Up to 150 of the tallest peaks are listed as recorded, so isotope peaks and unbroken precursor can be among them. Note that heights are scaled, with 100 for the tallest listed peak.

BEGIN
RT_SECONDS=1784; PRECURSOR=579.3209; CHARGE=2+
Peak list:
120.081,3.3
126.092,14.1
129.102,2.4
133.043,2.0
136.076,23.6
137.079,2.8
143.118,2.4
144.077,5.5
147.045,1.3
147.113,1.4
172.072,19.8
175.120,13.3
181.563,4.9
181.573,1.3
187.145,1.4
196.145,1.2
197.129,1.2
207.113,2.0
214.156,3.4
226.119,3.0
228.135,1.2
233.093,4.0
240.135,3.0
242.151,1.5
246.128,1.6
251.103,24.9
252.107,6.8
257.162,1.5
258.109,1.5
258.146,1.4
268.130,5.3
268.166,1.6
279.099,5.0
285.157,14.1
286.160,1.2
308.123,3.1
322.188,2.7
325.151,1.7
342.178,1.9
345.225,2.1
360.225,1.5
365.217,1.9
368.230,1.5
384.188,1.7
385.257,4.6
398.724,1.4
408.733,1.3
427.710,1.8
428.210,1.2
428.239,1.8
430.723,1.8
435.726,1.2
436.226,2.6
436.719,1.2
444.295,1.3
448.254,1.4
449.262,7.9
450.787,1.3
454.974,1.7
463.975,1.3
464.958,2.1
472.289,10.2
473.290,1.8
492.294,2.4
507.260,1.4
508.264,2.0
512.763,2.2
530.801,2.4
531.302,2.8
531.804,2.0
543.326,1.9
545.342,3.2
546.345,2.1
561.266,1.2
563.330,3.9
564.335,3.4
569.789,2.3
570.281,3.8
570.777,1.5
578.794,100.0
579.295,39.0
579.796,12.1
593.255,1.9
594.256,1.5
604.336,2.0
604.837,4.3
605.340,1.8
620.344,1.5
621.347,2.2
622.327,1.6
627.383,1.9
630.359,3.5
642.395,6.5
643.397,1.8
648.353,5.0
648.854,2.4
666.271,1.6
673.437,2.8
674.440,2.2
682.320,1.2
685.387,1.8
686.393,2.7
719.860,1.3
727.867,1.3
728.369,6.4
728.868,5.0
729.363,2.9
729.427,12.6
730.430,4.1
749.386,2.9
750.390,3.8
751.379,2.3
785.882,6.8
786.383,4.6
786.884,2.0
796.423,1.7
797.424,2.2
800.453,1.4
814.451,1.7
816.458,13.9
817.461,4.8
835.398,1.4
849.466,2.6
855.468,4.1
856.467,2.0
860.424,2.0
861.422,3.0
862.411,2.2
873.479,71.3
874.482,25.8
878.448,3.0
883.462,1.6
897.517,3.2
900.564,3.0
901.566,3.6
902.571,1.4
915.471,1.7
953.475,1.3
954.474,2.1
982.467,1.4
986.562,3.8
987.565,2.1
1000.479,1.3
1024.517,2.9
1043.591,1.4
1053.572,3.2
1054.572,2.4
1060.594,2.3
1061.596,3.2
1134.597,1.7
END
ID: NGLGSSK[Acetyl]SPIR
ID confidence: 0.99
Other candidates: none
Mods: acetylation on K7
Formula: C48H84N16O17
Bonds covered: 9 of 10
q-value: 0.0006
From protein: Probable ATP-dependent permease (ADP1, P25371)
Organism: Saccharomyces cerevisiae
Neutral mass: 1156.627 Da
Explained peaks: 175.120 is y1, 385.257 is y3, 472.289 is y4, 642.395 is y5, 729.427 is y6, 365.217 is y6²⁺, 816.458 is y7, 408.733 is y7²⁺, 873.479 is y8, 986.562 is y9, 1043.591 is y10, 172.072 is b2, 285.157 is b3, 342.178 is b4, 368.230 is y3-NH3, 855.468 is y8-H2O, 428.239 is y8-H2O²⁺, 268.130 is b3-NH3, 325.151 is b4-NH3, 144.077 is a2, 257.162 is a3, 228.135 is GLG internal, 240.135 is SK[Acetyl]-H2O internal, 258.146 is SK[Acetyl] internal, 126.092 is imm K(ac)-NH3, 143.118 is imm K(ac), 286.160 is b3 M+1, 473.290 is y4 M+1, 643.397 is y5 M+1, 730.430 is y6 M+1, 817.461 is y7 M+1, 856.467 is y8-H2O M+1, 874.482 is y8 M+1, 987.565 is y9 M+1
Another precursor seems to contribute: DYQELM[Oxidation]NVK, 2+, precursor 578.27. Ions: 147.113 is y1, 279.099 is b2, 360.225 is y3, 507.260 is y4, 620.344 is y5, 749.386 is y6

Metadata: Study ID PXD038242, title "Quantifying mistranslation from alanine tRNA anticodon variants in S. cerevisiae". Species of origin: Saccharomyces cerevisiae. Sample details: material: cells; medium: medium lacking leucine and uracil. The peptides come from proteins digested with trypsin. Peptides were fragmented with HCD and the spectra were recorded on Orbitrap Eclipse.